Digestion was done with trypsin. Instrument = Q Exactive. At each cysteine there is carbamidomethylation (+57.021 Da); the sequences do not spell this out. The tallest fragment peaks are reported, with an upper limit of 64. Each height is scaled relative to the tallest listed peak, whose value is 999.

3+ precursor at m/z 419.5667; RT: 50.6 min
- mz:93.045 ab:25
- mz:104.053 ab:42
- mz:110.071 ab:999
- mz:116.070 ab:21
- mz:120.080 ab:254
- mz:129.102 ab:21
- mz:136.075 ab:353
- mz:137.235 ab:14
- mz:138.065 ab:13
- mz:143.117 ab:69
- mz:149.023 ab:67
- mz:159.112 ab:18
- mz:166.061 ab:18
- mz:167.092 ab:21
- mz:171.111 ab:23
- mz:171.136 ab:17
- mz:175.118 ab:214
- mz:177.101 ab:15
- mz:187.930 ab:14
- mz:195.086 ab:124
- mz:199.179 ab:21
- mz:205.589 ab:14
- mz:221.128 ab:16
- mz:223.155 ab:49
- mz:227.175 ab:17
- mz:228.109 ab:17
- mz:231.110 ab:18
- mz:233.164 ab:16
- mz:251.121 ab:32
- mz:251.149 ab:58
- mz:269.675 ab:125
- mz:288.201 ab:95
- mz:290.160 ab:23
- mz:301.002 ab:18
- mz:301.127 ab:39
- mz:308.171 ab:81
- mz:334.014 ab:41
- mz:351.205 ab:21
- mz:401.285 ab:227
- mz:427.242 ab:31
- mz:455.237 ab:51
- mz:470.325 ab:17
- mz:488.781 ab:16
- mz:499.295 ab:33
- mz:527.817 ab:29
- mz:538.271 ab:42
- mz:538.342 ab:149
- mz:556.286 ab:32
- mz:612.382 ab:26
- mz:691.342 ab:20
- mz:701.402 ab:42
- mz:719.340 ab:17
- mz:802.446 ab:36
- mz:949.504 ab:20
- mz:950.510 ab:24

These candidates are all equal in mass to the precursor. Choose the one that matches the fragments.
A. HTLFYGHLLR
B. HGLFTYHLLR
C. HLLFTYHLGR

Option B.

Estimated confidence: 99%
Matched peaks: {"175.12": "y1", "288.20": "y2", "401.29": "y3", "538.34": "y4", "269.68": "y4^2", "701.40": "y5", "351.21": "y5^2", "802.45": "y6", "195.09": "b2", "308.17": "b3", "455.24": "b4", "556.29": "b5", "719.34": "b6", "290.16": "b3-18", "538.27": "b5-18", "167.09": "a2", "427.24": "a4", "143.12": "internal-GL-28", "171.11": "internal-GL", "199.18": "internal-LL-28", "223.16": "internal-HL-28", "227.18": "internal-LL", "251.15": "internal-HL", "301.13": "internal-YH", "110.07": "imm(H)", "120.08": "imm(F)", "136.08": "imm(Y)"}